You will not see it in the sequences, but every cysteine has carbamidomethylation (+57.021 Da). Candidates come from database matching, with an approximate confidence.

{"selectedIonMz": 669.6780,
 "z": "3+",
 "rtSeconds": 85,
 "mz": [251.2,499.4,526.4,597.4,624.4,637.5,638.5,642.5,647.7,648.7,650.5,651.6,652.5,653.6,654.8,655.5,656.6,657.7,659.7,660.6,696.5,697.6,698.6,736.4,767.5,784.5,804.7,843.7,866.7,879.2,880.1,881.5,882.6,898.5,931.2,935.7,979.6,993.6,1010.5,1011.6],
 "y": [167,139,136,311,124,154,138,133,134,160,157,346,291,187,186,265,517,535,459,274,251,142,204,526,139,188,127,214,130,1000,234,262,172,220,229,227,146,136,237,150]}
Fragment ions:
ion	m/z
y4	526.4
y5 +A	597.4
y6 +V	696.5
y7 +A	767.5
y8 +N	881.5
y9 +E	1010.5
y15(2+)	843.7
y16(2+) +A	879.2
y17(2+) +L	935.7
b2 +HL	251.2
b6	655.5
b7 +E	784.5
b8 +N	898.5
b9(2+) +V	499.4
b12(2+) +ENA	656.6
b16(2+)	866.7
b17(2+) +E	931.2
y9-NH3	993.6
y6 M+1	697.6
y8 M+1	882.6
y9 M+1	1011.6
Candidates:
1. HLAFSVENVENAVAHLEK 99%
Modified residues: none | Molecular formula: C89H139N25O28 | Monoisotopic mass: 2006.0221 Da | Precursor mass error: -5.0 ppm | Bond coverage: 14 of 17 | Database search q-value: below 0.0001 | Measured neutral mass: 2006.012 Da

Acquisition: The proteins were cleaved with trypsin. The measurements were made on LTQ Orbitrap Velos. Fragment masses are of low resolution, good to about 0.5 m/z.